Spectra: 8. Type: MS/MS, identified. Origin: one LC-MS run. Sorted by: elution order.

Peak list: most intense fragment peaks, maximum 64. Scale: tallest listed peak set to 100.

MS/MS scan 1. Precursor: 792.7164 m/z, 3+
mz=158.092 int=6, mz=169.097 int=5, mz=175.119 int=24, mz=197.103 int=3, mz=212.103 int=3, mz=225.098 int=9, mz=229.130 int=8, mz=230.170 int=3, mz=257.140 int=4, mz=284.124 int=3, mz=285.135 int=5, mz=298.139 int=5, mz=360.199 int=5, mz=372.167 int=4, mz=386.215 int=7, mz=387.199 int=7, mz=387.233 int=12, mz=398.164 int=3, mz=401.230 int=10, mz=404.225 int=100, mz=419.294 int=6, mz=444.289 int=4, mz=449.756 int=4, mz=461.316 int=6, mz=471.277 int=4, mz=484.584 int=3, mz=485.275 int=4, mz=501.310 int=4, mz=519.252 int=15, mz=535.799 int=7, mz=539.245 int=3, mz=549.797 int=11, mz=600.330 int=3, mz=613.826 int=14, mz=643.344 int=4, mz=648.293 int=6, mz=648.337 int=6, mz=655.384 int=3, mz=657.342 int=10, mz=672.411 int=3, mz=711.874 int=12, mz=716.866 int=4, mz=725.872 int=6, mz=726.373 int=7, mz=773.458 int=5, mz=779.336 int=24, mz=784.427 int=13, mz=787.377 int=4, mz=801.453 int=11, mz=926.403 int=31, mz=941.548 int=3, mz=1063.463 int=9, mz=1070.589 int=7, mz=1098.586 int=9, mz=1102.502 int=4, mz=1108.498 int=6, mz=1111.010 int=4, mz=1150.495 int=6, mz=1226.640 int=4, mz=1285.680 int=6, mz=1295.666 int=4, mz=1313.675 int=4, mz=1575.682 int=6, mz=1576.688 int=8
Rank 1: [+304.2071]-RGPGEPAEQSHFMEDGTAR
Estimated confidence: very strong
Also possible: nothing close
Fragment ions: 175.119: y1; 404.225: y4; 519.252: y5; 648.293: y6; 779.336: y7; 926.403: y8; 1063.463: y9; 1150.495: y10; 1575.682: y14; 461.316: b1; 672.411: b4; 801.453: b5; 401.230: b5²⁺; 449.756: b6²⁺; 485.275: b7²⁺; 1098.586: b8; 549.797: b8²⁺; 1226.640: b9; 613.826: b9²⁺; 1313.675: b10; 657.342: b10²⁺; 725.872: b11²⁺; 158.092: y1-NH3; 229.130: y2-NH3; 386.215: y4-H2O; 387.199: y4-NH3; 501.310: b2-NH3; 655.384: b4-NH3; 784.427: b5-NH3; 1295.666: b10-H2O; 648.337: b10-H2O²⁺; 716.866: b11-H2O²⁺; 773.458: a5; 1070.589: a8; 1285.680: a10; 169.097: internal PA; 197.103: internal SH-CO; 212.103: internal GPG; 225.098: internal SH; 257.140: internal HF-CO; 284.124: internal PGE; 285.135: internal HF; 298.139: internal EPA; 372.167: internal SHF; 726.373: b11²⁺+i; 1576.688: y14+i

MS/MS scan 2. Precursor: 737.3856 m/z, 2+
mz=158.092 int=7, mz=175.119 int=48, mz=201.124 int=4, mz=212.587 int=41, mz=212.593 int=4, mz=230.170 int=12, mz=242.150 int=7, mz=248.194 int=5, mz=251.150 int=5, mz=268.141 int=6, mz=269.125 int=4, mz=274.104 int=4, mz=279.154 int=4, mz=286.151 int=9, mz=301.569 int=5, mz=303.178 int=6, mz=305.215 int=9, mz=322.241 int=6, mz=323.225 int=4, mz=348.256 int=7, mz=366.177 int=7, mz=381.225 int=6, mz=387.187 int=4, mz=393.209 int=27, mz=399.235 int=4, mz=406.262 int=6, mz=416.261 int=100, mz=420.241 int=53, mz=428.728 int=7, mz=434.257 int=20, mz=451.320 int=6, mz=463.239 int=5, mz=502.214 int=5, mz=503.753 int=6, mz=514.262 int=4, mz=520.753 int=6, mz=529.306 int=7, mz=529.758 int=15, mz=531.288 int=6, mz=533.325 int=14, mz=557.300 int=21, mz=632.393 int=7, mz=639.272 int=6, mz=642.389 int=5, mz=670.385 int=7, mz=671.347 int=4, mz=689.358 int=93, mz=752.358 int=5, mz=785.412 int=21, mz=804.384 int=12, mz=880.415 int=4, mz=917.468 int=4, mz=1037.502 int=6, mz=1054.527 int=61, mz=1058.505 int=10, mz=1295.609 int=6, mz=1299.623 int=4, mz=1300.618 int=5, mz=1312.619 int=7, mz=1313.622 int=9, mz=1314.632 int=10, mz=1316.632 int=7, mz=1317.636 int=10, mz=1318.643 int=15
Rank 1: [+304.2071]-DHLDASDLQR
Estimated confidence: very strong
Also possible: nothing close
Fragment ions: 175.119: y1; 303.178: y2; 416.261: y3; 531.288: y4; 689.358: y6; 804.384: y7; 917.468: y8; 1054.527: y9; 420.241: b1; 557.300: b2; 670.385: b3; 785.412: b4; 428.728: b5²⁺; 1058.505: b7; 529.758: b7²⁺; 158.092: y1-NH3; 286.151: y2-NH3; 399.235: y3-NH3; 514.262: y4-NH3; 671.347: y6-H2O; 1037.502: y9-NH3; 463.239: b6-H2O²⁺; 520.753: b7-H2O²⁺; 529.306: a2; 642.389: a3; 242.150: internal LQ; 251.150: internal HL; 274.104: internal DAS; 366.177: internal HLD; 387.187: internal LDAS; 305.215: intact tag

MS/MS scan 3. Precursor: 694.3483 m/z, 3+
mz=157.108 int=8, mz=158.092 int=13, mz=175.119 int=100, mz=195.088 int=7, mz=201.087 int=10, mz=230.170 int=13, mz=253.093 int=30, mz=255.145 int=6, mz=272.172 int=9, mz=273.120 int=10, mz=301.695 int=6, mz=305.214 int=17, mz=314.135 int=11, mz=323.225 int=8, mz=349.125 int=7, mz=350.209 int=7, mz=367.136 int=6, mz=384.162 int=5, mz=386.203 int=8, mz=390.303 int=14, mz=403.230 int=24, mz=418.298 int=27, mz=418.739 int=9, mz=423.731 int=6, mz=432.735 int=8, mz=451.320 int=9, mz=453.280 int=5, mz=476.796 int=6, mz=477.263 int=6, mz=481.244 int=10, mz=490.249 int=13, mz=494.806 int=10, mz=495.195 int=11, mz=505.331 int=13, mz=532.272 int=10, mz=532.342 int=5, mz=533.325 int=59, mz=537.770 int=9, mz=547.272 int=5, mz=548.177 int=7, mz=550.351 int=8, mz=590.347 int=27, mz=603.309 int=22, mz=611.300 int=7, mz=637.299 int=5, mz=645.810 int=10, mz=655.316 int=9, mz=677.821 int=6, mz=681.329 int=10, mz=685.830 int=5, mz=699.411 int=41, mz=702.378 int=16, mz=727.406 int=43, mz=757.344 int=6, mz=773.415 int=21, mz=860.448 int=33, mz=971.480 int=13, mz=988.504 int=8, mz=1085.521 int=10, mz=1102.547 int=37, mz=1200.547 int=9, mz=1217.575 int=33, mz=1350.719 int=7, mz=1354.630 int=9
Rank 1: [+304.2071]-IDGHHDNQSAVAELDR
Estimated confidence: very strong
Also possible: nothing close
Fragment ions: 175.119: y1; 403.230: y3; 532.272: y4; 603.309: y5; 702.378: y6; 773.415: y7; 860.448: y8; 988.504: y9; 1102.547: y10; 1217.575: y11; 1354.630: y12; 677.821: y12²⁺; 418.298: b1; 533.325: b2; 590.347: b3; 727.406: b4; 432.735: b5²⁺; 490.249: b6²⁺; 547.272: b7²⁺; 611.300: b8²⁺; 157.108: y1-H2O; 158.092: y1-NH3; 273.120: y2-NH3; 386.203: y3-NH3; 971.480: y9-NH3; 1085.521: y10-NH3; 1200.547: y11-NH3; 423.731: b5-H2O²⁺; 481.244: b6-H2O²⁺; 645.810: b9-H2O²⁺; 681.329: b10-H2O²⁺; 390.303: a1; 505.331: a2; 699.411: a4; 195.088: internal GH; 201.087: internal AE; 253.093: internal HD; 367.136: internal HDN; 495.195: internal HDNQ; 305.214: intact tag

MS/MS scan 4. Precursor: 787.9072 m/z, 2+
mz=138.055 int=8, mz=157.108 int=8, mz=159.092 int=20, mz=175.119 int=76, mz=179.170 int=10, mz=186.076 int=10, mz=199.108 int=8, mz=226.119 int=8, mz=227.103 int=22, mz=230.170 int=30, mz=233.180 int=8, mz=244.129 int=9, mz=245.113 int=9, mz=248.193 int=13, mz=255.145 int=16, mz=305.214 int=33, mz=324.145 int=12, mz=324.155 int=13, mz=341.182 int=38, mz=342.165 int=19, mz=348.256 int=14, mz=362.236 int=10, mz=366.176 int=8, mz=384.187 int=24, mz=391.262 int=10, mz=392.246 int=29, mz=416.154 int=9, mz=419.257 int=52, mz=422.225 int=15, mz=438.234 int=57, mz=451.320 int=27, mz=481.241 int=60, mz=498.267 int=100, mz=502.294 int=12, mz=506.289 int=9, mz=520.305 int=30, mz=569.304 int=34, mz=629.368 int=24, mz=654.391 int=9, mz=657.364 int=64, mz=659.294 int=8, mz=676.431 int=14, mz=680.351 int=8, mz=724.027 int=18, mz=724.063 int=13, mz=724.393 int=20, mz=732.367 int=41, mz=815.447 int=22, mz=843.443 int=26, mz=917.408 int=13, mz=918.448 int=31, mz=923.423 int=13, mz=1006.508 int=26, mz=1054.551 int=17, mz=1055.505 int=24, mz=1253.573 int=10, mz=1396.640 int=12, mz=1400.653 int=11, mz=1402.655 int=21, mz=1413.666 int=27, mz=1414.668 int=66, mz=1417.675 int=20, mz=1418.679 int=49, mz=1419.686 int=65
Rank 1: [+304.2071]-NTHWYAPPER
Estimated confidence: very strong
Also possible: nothing close
Fragment ions: 175.119: y1; 498.267: y4; 569.304: y5; 732.367: y6; 918.448: y7; 1055.505: y8; 419.257: b1; 520.305: b2; 657.364: b3; 843.443: b4; 1006.508: b5; 157.108: y1-H2O; 384.187: y3-NH3; 481.241: y4-NH3; 502.294: b2-H2O; 391.262: a1; 629.368: a3; 815.447: a4; 199.108: internal PE-CO; 227.103: internal PE; 324.145: internal HW; 324.155: internal PPE; 159.092: imm(W); 305.214: intact tag

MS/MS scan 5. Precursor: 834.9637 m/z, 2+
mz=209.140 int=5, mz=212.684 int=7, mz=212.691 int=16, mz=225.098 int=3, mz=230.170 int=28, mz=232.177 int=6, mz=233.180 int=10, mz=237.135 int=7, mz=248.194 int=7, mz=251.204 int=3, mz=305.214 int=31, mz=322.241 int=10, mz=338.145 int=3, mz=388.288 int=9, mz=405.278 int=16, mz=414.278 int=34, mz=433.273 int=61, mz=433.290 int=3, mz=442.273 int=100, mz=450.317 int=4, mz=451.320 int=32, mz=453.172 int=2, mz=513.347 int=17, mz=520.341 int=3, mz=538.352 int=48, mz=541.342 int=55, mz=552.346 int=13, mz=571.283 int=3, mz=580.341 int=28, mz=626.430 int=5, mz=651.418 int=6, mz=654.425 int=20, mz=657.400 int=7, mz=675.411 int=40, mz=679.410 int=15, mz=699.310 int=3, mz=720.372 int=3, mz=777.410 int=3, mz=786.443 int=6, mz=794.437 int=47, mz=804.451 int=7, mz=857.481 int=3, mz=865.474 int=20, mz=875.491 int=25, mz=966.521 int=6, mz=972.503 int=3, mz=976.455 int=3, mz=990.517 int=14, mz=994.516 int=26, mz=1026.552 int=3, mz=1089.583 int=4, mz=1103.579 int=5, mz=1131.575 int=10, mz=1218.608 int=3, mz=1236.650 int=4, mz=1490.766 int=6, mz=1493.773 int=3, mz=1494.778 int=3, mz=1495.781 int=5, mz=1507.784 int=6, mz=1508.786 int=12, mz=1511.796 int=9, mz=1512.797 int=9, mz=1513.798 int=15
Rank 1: [+304.2071]-QFVDAEHSK[+304.2071]
Estimated confidence: very strong
Also possible: nothing close
Fragment ions: 451.320: y1; 538.352: y2; 675.411: y3; 804.451: y4; 875.491: y5; 990.517: y6; 1089.583: y7; 1236.650: y8; 433.273: b1; 580.341: b2; 679.410: b3; 794.437: b4; 865.474: b5; 994.516: b6; 1131.575: b7; 1218.608: b8; 520.341: y2-H2O; 657.400: y3-H2O; 786.443: y4-H2O; 857.481: y5-H2O; 972.503: y6-H2O; 777.410: b4-NH3; 405.278: a1; 552.346: a2; 651.418: a3; 966.521: a6; 1103.579: a7; 225.098: internal HS; 338.145: internal AEH; 453.172: internal DAEH; 305.214: intact tag

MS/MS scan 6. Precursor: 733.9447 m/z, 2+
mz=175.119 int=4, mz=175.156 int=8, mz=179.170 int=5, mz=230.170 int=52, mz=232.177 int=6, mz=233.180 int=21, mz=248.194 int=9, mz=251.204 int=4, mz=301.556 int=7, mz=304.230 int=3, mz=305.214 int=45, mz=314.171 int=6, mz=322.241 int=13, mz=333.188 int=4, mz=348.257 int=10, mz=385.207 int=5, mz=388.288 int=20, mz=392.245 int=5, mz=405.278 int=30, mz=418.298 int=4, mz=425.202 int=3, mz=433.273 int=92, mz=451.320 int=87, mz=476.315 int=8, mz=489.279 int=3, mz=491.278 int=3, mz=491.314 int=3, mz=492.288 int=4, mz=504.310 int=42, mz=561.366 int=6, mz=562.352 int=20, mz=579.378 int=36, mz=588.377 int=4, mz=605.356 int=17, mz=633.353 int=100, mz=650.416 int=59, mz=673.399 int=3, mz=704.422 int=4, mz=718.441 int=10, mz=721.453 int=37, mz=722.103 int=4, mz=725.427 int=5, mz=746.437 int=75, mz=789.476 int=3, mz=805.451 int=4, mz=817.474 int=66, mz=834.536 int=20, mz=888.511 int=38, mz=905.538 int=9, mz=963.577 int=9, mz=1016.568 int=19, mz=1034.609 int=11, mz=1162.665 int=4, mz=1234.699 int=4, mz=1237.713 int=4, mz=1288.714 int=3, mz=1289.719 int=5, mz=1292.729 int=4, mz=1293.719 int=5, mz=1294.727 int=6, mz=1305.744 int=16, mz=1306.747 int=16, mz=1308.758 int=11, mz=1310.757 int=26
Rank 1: [+304.2071]-QAELAAQK[+304.2071]
Estimated confidence: very strong
Also possible: nothing close
Fragment ions: 451.320: y1; 579.378: y2; 650.416: y3; 721.453: y4; 834.536: y5; 963.577: y6; 1034.609: y7; 433.273: b1; 504.310: b2; 633.353: b3; 746.437: b4; 817.474: b5; 888.511: b6; 1016.568: b7; 561.366: y2-H2O; 562.352: y2-NH3; 704.422: y4-NH3; 405.278: a1; 476.315: a2; 605.356: a3; 718.441: a4; 789.476: a5; 725.427: precursor-NH3²⁺; 314.171: internal AEL; 385.207: internal AELA; 305.214: intact tag

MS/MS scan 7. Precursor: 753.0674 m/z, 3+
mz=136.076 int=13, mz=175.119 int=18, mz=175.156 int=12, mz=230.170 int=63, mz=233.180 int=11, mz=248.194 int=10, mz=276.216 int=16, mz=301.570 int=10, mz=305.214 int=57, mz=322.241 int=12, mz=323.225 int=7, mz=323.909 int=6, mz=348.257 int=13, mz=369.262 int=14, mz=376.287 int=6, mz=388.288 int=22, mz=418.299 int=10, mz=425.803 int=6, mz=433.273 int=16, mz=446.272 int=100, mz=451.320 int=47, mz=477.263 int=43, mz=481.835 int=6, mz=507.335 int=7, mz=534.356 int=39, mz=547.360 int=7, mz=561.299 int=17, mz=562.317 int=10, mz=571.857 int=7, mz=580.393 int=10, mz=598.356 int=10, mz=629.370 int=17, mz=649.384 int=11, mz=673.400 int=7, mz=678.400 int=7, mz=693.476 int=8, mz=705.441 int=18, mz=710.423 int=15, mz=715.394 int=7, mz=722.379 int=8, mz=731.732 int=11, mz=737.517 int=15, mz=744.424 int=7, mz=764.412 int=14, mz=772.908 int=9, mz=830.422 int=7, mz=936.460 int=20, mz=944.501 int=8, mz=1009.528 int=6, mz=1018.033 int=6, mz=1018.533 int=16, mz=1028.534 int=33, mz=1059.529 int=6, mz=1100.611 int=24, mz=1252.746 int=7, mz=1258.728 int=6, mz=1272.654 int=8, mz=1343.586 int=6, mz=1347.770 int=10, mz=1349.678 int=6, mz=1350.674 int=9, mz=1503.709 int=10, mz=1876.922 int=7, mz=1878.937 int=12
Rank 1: [+304.2071]-K[+304.2071]IYEDGDDDM[+15.9949]K[+304.2071]
Estimated confidence: very strong
Also possible: nothing close
Fragment ions: 451.320: y1; 598.356: y2; 737.517: b1; 369.262: b1²⁺; 425.803: b2²⁺; 507.335: b3²⁺; 571.857: b4²⁺; 629.370: b5²⁺; 715.394: b7²⁺; 772.908: b8²⁺; 830.422: b9²⁺; 534.356: y2-CH4SO; 649.384: y3-CH4SO; 764.412: y4-CH4SO; 936.460: y6-CH4SO; 1343.586: y9-CH4SO; 731.732: precursor-CH4SO³⁺; 136.076: imm(Y); 305.214: intact tag

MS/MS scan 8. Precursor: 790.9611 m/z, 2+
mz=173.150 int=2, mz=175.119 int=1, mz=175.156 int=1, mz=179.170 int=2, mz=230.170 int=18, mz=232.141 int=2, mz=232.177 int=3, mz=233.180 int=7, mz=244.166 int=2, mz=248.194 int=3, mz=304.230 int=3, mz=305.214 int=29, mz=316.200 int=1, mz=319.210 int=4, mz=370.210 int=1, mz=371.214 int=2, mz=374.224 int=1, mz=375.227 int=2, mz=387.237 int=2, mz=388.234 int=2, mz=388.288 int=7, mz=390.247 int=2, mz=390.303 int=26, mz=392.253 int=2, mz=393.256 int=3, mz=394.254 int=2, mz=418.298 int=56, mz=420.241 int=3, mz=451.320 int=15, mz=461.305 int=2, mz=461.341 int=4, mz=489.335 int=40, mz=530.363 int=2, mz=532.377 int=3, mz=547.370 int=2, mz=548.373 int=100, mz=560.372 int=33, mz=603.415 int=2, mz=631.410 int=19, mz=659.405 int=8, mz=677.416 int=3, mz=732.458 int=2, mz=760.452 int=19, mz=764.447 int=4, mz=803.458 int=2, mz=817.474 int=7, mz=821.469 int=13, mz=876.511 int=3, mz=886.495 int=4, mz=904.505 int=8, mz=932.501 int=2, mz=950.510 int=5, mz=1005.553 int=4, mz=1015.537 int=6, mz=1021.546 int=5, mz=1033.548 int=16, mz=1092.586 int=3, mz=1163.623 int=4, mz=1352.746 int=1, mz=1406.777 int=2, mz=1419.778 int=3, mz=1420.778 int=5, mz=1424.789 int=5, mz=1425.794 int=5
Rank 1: [+304.2071]-LAAAEGSEPK[+304.2071]
Estimated confidence: very strong
Also possible: nothing close
Fragment ions: 451.320: y1; 548.373: y2; 677.416: y3; 764.447: y4; 821.469: y5; 950.510: y6; 1021.546: y7; 1092.586: y8; 1163.623: y9; 418.298: b1; 489.335: b2; 560.372: b3; 631.410: b4; 760.452: b5; 817.474: b6; 904.505: b7; 1033.548: b8; 530.363: y2-H2O; 659.405: y3-H2O; 803.458: y5-H2O; 932.501: y6-H2O; 886.495: b7-H2O; 1015.537: b8-H2O; 390.303: a1; 461.341: a2; 532.377: a3; 603.415: a4; 732.458: a5; 876.511: a7; 1005.553: a8; 305.214: intact tag

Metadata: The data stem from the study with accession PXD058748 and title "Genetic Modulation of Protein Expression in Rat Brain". Biological source: Rattus norvegicus. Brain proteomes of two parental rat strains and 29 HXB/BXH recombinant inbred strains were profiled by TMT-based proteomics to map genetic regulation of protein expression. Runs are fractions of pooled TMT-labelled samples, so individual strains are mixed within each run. Conditions of this sample: material: whole brain. Digestion enzyme: trypsin. Setup: Orbitrap Fusion, HCD.